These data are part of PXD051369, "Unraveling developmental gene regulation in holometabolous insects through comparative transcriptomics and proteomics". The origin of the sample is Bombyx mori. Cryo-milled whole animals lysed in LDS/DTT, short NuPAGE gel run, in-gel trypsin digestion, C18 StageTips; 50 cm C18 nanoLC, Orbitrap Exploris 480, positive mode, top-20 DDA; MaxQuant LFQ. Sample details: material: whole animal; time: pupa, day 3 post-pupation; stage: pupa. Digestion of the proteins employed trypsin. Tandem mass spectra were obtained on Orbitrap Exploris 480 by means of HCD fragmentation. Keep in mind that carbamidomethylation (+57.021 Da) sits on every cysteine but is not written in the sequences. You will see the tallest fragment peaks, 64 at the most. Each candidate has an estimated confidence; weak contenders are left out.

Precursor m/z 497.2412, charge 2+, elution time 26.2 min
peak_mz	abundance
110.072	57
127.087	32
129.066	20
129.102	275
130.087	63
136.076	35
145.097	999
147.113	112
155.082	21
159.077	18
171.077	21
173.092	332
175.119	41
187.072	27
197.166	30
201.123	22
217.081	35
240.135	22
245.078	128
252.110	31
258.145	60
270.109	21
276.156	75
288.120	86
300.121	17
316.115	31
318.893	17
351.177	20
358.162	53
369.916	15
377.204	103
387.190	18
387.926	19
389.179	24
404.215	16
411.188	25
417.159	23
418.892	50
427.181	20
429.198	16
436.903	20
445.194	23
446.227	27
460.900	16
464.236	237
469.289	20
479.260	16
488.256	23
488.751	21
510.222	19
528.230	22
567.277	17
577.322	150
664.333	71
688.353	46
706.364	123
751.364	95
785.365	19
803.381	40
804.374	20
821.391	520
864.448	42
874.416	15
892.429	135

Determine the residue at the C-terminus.
Lysine, i.e. K.

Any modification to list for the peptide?
No modifications to list.

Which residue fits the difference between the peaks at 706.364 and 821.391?
gap=115.027; residue=aspartate (D); residue mass=115.027

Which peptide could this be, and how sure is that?
TADEISTEK
ID confidence: 99%

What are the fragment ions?
y1-H2O = 129.102; y1-NH3 = 130.087; a2 = 145.097; y1 = 147.113; b2-H2O = 155.082; int. AD-CO = 159.077; b2 = 173.092; int. AD = 187.072; int. IS = 201.123; int. DE-CO = 217.081; int. DE = 245.078; y2-H2O = 258.145; b3-H2O = 270.109; y2 = 276.156; b3 = 288.120; int. ADE = 316.115; int. DEI = 358.162; y3 = 377.204; b4 = 417.159; int. ADEI = 429.198; int. DEIS = 445.194; y4-H2O = 446.227; y4 = 464.236; y5 = 577.322; y6-H2O = 688.353; y6 = 706.364; y7-H2O = 803.381; y7 = 821.391; y8-H2O = 874.416; y8 = 892.429
Probable second peptide in the scan: KLSPYQEK (2+, m/z 496.77): y3 = 404.215; y4 = 567.277; y5 = 664.333; y6 = 751.364; y7 = 864.448